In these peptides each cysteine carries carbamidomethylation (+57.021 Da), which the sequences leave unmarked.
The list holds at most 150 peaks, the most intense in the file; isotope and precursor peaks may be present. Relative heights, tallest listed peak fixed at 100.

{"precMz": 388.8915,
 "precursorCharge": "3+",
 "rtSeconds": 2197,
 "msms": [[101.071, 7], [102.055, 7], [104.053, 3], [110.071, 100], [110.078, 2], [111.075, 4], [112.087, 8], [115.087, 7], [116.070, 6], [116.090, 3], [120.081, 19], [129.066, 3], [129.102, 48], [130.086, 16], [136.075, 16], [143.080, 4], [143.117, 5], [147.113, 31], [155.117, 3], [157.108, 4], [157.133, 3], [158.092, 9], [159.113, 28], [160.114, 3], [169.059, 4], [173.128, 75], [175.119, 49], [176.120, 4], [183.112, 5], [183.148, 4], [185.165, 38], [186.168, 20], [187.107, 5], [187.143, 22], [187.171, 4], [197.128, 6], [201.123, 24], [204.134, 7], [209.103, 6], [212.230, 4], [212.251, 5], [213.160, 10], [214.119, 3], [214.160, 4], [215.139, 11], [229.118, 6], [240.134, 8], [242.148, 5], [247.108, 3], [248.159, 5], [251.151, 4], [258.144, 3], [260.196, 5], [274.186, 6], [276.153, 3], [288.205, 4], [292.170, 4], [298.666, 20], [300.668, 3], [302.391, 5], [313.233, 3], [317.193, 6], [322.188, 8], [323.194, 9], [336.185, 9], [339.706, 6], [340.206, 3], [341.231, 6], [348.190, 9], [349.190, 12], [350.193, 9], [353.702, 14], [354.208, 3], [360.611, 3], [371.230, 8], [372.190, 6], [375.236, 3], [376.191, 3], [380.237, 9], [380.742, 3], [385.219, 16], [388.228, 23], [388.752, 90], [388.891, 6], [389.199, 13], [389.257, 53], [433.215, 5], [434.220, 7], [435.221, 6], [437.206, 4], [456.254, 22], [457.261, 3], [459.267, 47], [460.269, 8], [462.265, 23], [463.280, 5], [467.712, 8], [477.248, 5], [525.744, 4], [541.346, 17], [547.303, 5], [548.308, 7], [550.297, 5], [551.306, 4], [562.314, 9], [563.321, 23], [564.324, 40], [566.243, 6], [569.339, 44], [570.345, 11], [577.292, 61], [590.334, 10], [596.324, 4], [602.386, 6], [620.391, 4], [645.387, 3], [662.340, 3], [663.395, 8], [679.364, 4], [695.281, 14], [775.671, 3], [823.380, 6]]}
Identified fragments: 110.07: Imm-H, 111.08: Imm-H iso1, 112.09: Imm-R-NH3, 157.11: y(1)-H2O, 158.09: y(1)-NH3, 175.12: y(1), 176.12: y(1) iso1, 214.12: internal AAA, 298.67: y(6)^2, 317.19: y(3), 322.19: internal ALH, 353.70: b(6)^2, 354.21: b(6)^2 iso1, 385.22: b(3), 388.89: p^3, 437.21: internal DALH, 456.25: b(4), 457.26: b(4) iso1, 459.27: y(5), 460.27: y(5) iso1, 541.35: a(5), 569.34: b(5), 570.35: b(5) iso1, 596.32: y(6)
Possible sequences:
1. RLDALHAAAAR, probability 99%
Chemical formula: C49H85N19O14 | Calculated monoisotopic mass: 1163.6523 Da | Mass error: +0.3 ppm | Intensity explained: 27% | Bond coverage: 6 of 10 | Neutral mass: 1163.653 Da | Stretches of unproven order: R1-D3

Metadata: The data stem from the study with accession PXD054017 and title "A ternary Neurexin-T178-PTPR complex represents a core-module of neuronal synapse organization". The study covers Mus musculus and Rattus norvegicus. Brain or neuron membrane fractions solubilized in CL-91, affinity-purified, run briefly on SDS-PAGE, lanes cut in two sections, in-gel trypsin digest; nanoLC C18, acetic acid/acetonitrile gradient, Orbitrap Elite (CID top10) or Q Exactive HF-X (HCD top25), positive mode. The sample: material: brain membrane fraction; treatment: none (input membranes); method: Q Exactive HF-X, HCD top25. Peptides were produced with trypsin as the protease. Fragmentation used: HCD.